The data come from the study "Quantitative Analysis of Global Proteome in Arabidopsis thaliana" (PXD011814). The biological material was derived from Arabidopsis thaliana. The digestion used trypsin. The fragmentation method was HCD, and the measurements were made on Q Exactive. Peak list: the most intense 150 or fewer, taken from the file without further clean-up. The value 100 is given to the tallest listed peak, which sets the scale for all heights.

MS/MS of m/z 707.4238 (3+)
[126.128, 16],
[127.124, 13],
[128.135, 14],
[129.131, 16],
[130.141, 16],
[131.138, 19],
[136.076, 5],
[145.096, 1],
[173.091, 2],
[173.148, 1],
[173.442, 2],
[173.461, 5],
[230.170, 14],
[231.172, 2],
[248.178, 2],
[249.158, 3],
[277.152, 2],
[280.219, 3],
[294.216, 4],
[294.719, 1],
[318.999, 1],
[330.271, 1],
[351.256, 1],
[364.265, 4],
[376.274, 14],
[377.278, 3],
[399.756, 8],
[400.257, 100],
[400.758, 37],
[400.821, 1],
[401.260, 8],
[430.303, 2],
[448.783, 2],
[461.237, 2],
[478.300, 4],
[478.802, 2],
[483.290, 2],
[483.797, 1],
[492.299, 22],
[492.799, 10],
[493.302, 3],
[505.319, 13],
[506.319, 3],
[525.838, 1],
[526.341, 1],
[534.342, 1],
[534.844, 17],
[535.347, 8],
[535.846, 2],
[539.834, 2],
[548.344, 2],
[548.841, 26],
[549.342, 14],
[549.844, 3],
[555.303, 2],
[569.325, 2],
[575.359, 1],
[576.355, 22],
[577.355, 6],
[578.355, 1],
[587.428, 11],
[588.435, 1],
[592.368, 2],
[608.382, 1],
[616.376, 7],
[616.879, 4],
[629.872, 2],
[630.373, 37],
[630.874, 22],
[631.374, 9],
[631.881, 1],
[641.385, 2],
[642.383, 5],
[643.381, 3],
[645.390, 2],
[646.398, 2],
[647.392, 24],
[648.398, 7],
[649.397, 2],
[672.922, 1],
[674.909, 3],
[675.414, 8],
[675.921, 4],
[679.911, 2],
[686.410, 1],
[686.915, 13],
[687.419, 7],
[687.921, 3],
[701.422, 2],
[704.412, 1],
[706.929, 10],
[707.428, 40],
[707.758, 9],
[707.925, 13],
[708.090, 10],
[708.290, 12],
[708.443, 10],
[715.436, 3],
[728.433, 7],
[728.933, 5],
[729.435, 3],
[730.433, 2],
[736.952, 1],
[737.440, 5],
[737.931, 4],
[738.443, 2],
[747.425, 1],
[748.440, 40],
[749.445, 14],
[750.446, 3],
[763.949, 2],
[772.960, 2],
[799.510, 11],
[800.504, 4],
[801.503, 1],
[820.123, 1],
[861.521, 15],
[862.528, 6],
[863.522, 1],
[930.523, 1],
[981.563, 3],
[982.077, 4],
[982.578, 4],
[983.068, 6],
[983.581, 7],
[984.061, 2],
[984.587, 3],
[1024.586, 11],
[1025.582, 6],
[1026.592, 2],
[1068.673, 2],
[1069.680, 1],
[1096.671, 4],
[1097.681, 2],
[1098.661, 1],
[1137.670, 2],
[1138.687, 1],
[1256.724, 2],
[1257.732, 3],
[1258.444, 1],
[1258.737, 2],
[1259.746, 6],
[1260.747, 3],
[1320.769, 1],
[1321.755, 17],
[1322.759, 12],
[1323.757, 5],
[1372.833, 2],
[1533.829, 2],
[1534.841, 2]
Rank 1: (+229.16)-K(+229.16)PDPSIYITAAEK(+229.16)
How sure: 99%
PTMs: a TMT 6/10/11-plex tag on the N-terminus, a TMT 6/10/11-plex tag on K1 and a TMT 6/10/11-plex tag on K13
Precursor mass error: -0.1 ppm
Intensity explained: 78%
Backbone bonds with an ion: 11 of 12
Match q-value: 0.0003
Neutral mass: 2119.250 Da
Order not shown by the fragments: P2-D3
Peaks accounted for: 400.257 = b3++; 748.440 = y5; 707.428 = p+++; 630.373 = b7++; 400.758 = b3++ isotope; 548.841 = b6++; 647.392 = y4; 630.874 = b7++ isotope; 492.299 = b5++; 576.355 = y3; 131.138 = reporter; 1321.755 = y10; 129.131 = reporter; 130.141 = reporter; 126.128 = reporter; 861.521 = y6; 230.170 = intact tag; 549.342 = b6++ isotope; 128.135 = reporter; 376.274 = y1; 749.445 = y5 isotope; 127.124 = reporter; 505.319 = y2; 686.915 = b8++; 1322.759 = y10 isotope; 1024.586 = y7; 799.510 = b3; 587.428 = b1; 492.799 = b5++ isotope; 708.090 = p+++ 2nd isotope; 707.758 = p+++ isotope; 631.374 = b7++ 2nd isotope; 401.260 = b3++ 2nd isotope; 687.419 = b8++ isotope; 648.398 = y4 isotope; 728.433 = b9-H2O++; 1025.582 = y7 isotope; 1259.746 = b7; 862.528 = y6 isotope; 577.355 = y3 isotope; 728.933 = b9-H2O++ isotope; 136.076 = imm Y; 737.440 = b9++; 1323.757 = y10 2nd isotope; 1096.671 = b6; 294.216 = b1++; 249.158 = internal IY-CO; 750.446 = y5 2nd isotope; 549.844 = b6++ 2nd isotope; 1260.747 = b7 isotope; 687.921 = b8++ 2nd isotope; 493.302 = b5++ 2nd isotope; 729.435 = b9-H2O++ 2nd isotope; 506.319 = y2 isotope; 377.278 = y1 isotope; 1097.681 = b6 isotope; 1068.673 = a6; 772.960 = b10++; 1026.592 = y7 2nd isotope; 1534.841 = y12 isotope; 448.783 = b4++; 277.152 = internal IY; 461.237 = internal PSIY; 173.091 = internal TA; 539.834 = b6-H2O++; 1533.829 = y12; 649.397 = y4 2nd isotope; 1137.670 = y8; 701.422 = p-H2O+++; 1372.833 = b8; 483.290 = b5-H2O++; 763.949 = b10-H2O++; 231.172 = intact tag isotope; 588.435 = b1 isotope; 631.881 = b7++ 3rd isotope; 578.355 = y3 2nd isotope; 145.096 = internal TA-CO; 294.719 = b1++ isotope; 1069.680 = a6 isotope; 483.797 = b5-H2O++ isotope